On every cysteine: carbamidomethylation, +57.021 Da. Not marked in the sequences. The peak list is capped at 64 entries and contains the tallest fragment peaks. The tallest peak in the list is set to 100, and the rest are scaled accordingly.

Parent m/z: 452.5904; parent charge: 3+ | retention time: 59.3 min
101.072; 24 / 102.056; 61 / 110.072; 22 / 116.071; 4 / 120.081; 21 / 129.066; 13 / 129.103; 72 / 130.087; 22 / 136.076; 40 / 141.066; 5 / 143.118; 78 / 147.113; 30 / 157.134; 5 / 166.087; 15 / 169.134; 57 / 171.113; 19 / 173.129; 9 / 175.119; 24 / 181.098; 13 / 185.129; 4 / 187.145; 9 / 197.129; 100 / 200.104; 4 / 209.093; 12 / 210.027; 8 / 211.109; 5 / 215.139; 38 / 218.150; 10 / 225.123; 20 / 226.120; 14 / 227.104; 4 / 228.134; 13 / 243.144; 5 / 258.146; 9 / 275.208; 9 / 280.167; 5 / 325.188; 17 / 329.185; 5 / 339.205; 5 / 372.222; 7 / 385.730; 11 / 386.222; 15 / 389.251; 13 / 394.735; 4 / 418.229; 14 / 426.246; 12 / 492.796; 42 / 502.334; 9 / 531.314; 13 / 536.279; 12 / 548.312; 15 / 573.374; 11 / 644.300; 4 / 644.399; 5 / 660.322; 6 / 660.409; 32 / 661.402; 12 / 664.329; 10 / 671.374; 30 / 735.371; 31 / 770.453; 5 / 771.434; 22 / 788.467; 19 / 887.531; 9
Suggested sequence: ELEPVQSAINKK
Probability: 99%
Modifications: none | Elemental formula: C59H102N16O20 | Calculated mass: 1354.7456 Da | Precursor error: +2.8 ppm | Cleavages seen: 9 of 11 | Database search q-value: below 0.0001 | Species: Homo sapiens | Observed mass: 1354.749 Da
Identified fragments:
m/z 101.072: imm Q
m/z 102.056: a1
m/z 129.103: y1-H2O
m/z 130.087: y1-NH3
m/z 147.113: y1
m/z 215.139: a2
m/z 225.123: b2-H2O
m/z 275.208: y2
m/z 325.188: PVQ internal
m/z 372.222: y3-NH3
m/z 385.730: y7-H2O++
m/z 386.222: y7-NH3++
m/z 389.251: y3
m/z 394.735: y7++
m/z 492.796: y9++
m/z 502.334: y4
m/z 548.312: y10-H2O++
m/z 573.374: y5
m/z 660.409: y6
m/z 770.453: y7-H2O
m/z 771.434: y7-NH3
m/z 788.467: y7
m/z 887.531: y8

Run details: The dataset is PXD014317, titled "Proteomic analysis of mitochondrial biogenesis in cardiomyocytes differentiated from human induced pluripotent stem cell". Species in the dataset: Homo sapiens and Mus musculus. Experimental condition: material: iPSC-derived cardiomyocytes; time: day 39 of differentiation; extract: mitochondria-enriched protein extract. Protein digestion was performed with trypsin. Mass spectrometer: Q Exactive.